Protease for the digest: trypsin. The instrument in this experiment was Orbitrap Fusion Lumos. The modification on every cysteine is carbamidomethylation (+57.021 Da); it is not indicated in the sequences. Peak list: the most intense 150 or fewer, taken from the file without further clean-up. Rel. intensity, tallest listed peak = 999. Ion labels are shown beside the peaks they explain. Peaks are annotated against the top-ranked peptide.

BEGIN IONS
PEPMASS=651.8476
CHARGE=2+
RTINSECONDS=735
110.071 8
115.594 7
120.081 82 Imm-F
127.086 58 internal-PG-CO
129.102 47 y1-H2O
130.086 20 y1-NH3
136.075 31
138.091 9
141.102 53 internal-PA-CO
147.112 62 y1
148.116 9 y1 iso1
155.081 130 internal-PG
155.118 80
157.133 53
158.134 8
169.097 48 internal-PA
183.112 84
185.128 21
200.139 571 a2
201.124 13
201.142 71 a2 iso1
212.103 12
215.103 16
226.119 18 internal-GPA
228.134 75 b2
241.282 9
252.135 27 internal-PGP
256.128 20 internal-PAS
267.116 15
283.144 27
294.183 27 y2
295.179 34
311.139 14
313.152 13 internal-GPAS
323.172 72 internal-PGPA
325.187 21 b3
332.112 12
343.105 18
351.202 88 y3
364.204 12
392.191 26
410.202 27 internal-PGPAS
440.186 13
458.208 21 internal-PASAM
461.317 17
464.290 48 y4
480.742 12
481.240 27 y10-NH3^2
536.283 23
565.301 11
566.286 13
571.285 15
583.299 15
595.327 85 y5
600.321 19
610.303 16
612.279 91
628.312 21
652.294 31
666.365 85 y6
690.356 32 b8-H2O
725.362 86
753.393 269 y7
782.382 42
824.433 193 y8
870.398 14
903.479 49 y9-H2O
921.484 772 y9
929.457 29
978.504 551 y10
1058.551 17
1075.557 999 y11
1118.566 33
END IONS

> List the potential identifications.
NLPGPASAMIGFK
Conf.: 99%

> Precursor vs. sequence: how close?
Using the theoretical m/z of 651.8474, one obtains an error of +0.3 ppm.

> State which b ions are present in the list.
b2 and b3.